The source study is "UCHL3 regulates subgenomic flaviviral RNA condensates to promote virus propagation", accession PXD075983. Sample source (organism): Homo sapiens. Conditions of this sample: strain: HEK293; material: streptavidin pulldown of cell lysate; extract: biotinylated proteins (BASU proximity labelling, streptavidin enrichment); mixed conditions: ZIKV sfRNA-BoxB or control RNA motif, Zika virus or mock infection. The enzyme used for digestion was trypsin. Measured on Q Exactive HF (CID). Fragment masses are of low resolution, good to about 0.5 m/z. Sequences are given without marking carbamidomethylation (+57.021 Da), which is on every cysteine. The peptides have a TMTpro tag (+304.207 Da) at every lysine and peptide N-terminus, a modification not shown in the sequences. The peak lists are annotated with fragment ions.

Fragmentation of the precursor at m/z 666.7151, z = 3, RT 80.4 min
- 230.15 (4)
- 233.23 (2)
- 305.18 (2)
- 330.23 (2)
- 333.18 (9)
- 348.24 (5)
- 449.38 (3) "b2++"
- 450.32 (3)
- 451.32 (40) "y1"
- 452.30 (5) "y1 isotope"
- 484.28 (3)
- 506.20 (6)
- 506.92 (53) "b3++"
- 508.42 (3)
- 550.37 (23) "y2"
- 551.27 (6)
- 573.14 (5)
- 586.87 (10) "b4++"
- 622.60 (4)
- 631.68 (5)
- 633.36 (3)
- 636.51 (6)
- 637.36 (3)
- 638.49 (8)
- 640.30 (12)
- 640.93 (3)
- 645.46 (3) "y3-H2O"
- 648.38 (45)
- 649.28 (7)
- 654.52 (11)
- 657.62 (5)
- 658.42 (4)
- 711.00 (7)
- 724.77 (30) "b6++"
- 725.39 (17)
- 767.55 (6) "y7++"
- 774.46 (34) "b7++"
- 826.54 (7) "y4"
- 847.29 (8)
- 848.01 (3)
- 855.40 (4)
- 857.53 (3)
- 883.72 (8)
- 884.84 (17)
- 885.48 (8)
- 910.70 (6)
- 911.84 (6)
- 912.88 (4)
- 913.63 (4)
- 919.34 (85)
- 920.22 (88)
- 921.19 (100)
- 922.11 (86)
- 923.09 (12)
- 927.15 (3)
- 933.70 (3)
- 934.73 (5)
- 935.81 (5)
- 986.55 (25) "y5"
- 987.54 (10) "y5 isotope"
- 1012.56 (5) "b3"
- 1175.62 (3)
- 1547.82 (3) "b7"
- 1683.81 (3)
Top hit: CKDCYLVK [confident]
Molecular formula: C70[13C]21H151N15[15N]6O23S2; Mass error: -1.3 ppm; Taxon: Homo sapiens